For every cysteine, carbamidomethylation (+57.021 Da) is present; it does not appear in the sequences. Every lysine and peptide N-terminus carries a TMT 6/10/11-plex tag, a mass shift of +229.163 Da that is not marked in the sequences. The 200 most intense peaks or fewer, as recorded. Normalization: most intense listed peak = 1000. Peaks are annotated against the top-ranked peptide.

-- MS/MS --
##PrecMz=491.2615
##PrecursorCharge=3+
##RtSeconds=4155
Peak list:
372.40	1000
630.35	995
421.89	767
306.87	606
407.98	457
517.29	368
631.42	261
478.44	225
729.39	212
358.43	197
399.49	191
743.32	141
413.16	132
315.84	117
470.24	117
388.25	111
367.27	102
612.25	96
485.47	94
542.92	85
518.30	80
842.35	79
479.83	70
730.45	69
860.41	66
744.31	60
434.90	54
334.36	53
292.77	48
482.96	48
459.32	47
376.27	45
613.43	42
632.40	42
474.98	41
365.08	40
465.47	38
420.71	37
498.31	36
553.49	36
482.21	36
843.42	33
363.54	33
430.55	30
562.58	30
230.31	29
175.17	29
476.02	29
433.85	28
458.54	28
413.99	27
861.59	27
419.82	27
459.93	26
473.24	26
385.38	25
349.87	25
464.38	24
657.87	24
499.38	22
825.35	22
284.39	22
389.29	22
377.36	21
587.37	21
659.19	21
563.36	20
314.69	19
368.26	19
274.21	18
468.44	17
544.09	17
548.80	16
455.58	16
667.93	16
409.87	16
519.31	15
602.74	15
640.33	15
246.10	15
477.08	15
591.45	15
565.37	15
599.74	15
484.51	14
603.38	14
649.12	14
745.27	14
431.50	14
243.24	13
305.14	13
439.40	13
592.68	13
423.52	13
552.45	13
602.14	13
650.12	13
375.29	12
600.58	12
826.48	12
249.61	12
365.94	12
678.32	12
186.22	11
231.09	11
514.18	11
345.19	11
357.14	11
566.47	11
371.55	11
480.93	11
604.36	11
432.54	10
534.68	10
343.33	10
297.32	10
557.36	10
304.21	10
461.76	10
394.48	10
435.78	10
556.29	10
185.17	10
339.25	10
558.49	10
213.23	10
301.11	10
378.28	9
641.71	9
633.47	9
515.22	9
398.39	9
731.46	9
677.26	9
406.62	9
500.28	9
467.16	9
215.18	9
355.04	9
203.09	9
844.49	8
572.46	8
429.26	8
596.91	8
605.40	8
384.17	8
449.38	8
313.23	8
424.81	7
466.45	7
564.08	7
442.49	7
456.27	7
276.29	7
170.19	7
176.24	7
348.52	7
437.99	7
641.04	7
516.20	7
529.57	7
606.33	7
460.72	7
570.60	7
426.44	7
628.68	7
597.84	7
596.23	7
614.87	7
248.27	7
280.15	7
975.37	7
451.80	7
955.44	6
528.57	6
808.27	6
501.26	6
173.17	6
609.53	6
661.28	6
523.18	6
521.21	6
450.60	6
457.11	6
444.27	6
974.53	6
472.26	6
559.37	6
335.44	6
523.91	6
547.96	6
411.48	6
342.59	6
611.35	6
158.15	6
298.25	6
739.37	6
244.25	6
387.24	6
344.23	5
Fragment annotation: 175.17 y1, 388.25 y3, 517.29 y4, 630.35 y5, 315.84 y5^2, 729.39 y6, 860.41 y7, 367.27 b1, 498.31 b2, 612.25 b3, 306.87 b3^2, 743.32 b4, 372.40 b4^2, 842.35 b5, 421.89 b5^2, 478.44 b6^2, 542.92 b7^2, 470.24 a2, 413.16 b5-NH3^2 or b5-H2O^2, 485.47 precursor-H2O^3, 368.26 b1 iso1, 389.29 y3 iso1, 518.30 y4 iso1, 613.43 b3 iso1, 631.42 y5 iso1, 730.45 y6 iso1, 744.31 b4 iso1, 861.59 y7 iso1
Call: HMNMVLENVR
Probability: 99%
Formula: C59[13C]4H107N18[15N]O17S2; Calculated mass: 1470.7638 Da; Error: -0.8 ppm; Cleavages seen: 8 of 9; Source protein: Small nuclear ribonucleoprotein Sm D2 (PAPYR_5668, A0ABQ8UGW1); Protein positions: 61-70; Protein's organism: Paratrimastix pyriformis; Order taken from the database: N8-V9

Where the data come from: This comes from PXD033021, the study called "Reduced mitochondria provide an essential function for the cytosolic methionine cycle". Taxonomy: Paratrimastix pyriformis. Recorded for this sample: material: cells; tmt channels: differential centrifugation subcellular fractions (LOPIT). Protein digestion was performed with trypsin. Mass spectrometer: Orbitrap Fusion. Fragmentation method: CID. Fragment tolerance: 0.5 m/z.